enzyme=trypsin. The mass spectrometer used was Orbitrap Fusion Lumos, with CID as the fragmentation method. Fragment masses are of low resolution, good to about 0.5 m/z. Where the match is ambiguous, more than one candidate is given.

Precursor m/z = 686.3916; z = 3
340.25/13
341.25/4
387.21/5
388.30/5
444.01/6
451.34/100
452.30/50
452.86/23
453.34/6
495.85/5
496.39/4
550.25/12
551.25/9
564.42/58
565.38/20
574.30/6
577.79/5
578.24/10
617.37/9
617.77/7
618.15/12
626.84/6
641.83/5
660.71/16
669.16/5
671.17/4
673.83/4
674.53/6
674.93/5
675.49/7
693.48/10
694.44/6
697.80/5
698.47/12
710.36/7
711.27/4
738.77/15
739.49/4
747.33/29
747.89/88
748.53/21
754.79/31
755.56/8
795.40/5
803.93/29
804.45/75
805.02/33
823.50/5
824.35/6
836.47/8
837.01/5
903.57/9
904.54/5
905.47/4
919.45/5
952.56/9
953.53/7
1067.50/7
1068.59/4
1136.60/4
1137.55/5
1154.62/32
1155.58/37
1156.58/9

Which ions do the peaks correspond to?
{"y1 +K(tmtpro)": 451.34, "y2 +L": 564.42, "y3 +E": 693.48, "y5 +PL": 903.57, "y6^2 +S": 495.85, "y8^2 +ED": 618.15, "b3 +(tmtpro)-ELY": 710.36, "b4 +L": 823.50, "b5 +E": 952.56, "b6 +D": 1067.50, "b7 +S": 1154.62, "b7^2": 578.24, "y3-H2O": 675.49, "b7-H2O": 1136.60, "b8-H2O^2": 617.37, "y2+i": 565.38, "y3+i": 694.44, "b3+i": 711.27, "y5+i": 904.54, "b6+i": 1068.59}

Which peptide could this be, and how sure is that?
(tmtpro)-ELYLEDSPLELK(tmtpro)
Match confidence: 0.99

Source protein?
Nuclear pore membrane glycoprotein 210 (NUP210, Q8TEM1), residues 127 to 138.

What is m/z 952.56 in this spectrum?
m/z 952.56 represents b5, namely the first 5 residues (ELYLE), charge 1+.